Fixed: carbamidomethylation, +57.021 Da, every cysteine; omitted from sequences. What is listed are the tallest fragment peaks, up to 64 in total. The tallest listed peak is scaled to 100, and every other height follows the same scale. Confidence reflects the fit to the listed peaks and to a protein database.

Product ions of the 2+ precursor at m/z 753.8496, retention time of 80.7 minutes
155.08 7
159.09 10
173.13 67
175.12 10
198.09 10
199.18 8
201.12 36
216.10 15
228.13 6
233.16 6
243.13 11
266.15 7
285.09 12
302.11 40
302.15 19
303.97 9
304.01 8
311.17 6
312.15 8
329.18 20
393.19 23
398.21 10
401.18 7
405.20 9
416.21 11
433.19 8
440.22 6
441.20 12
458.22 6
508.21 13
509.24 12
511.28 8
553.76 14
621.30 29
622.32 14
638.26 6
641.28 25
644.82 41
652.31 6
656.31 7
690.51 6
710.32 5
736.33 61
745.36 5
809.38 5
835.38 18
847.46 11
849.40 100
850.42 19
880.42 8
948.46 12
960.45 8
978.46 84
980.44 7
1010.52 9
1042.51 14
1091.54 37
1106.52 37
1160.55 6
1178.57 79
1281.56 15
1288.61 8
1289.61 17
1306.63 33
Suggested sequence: WDVPEAVEWM[Oxidation]TK [fairly high, 90%]
Elemental formula: C69H99N15O21S; Explained intensity: 12%; Cleavages seen: 5 of 11; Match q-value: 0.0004; Protein match: Mitochondrial enolase superfamily member 1 (ENOSF1, Q2KIA9); Position in protein: 255-266; Species: Bos taurus; Neutral mass: 1505.685 Da; Order not shown by the fragments: W1-D2, P4-E5, E8-K12
Assignments:
immonium W	159.09
b2	302.11
b3	401.18
y6^2	405.20
y9^2	553.76
y5	710.32
y6	809.38
y7	880.42
y9-CH4SO	1042.51
y9	1106.52
Further peaks fit a co-eluting peptide: TVQSLEIDLDSMR [z=2] - y1 175.12, b2 201.12, b3 329.18, y3 393.19, b4 416.21, y5 621.30, y6 736.33, y8 978.46, y9 1091.54, y10 1178.57, y11 1306.63

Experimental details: The sample was obtained from Bos taurus. Tissue homogenised with beads, protein extracted and digested with the PreOmics iST kit; peptides in 3% acetonitrile/0.1% formic acid analysed by label-free nanoLC-MS/MS on an M-Class UPLC coupled to a Q Exactive HF-X; MaxQuant/Andromeda search. Experimental condition: material: hypothalamic arcuate nucleus. The protease here was trypsin. Fragmentation was carried out by HCD.